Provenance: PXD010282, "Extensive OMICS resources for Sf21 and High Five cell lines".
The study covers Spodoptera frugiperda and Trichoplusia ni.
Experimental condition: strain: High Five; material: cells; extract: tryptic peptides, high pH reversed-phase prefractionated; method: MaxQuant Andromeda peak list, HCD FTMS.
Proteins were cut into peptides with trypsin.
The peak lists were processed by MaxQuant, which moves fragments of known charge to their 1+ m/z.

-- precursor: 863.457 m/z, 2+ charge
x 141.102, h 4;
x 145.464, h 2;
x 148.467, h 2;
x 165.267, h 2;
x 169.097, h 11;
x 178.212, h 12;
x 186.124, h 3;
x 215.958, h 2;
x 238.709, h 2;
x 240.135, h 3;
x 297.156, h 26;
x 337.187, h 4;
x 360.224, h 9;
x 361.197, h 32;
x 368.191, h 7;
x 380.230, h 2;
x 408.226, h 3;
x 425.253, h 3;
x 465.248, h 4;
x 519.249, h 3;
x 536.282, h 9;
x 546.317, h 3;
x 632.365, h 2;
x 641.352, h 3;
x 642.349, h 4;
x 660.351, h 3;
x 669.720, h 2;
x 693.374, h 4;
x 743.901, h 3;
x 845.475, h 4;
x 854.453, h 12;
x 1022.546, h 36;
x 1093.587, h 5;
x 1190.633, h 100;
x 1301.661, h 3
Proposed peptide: APAPAQPAPAPAPIDWR 99%
Molecular formula: C80H120N22O21
Calculated mass: 1724.8998 Da
Intensity explained: 81%
Bonds covered: 9 of 16
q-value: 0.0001
What each peak is:
x 141.102, h 4, ann a2;
x 145.464, h 2, ann unknown;
x 148.467, h 2, ann unknown;
x 165.267, h 2, ann unknown;
x 169.097, h 11, ann b2;
x 178.212, h 12, ann unknown;
x 186.124, h 3, ann unknown;
x 215.958, h 2, ann unknown;
x 238.709, h 2, ann unknown;
x 240.135, h 3, ann b3;
x 297.156, h 26, ann internal PAQ;
x 337.187, h 4, ann b4;
x 360.224, h 9, ann unknown;
x 361.197, h 32, ann y2;
x 368.191, h 7, ann internal APAQ;
x 380.230, h 2, ann a5;
x 408.226, h 3, ann b5;
x 425.253, h 3, ann unknown;
x 465.248, h 4, ann internal PAPAQ;
x 519.249, h 3, ann b6-NH3;
x 536.282, h 9, ann b6;
x 546.317, h 3, ann unknown;
x 632.365, h 2, ann unknown;
x 641.352, h 3, ann unknown;
x 642.349, h 4, ann unknown;
x 660.351, h 3, ann unknown;
x 669.720, h 2, ann unknown;
x 693.374, h 4, ann unknown;
x 743.901, h 3, ann y14(2+);
x 845.475, h 4, ann unknown;
x 854.453, h 12, ann y7;
x 1022.546, h 36, ann y9;
x 1093.587, h 5, ann y10;
x 1190.633, h 100, ann y11;
x 1301.661, h 3, ann y12-NH3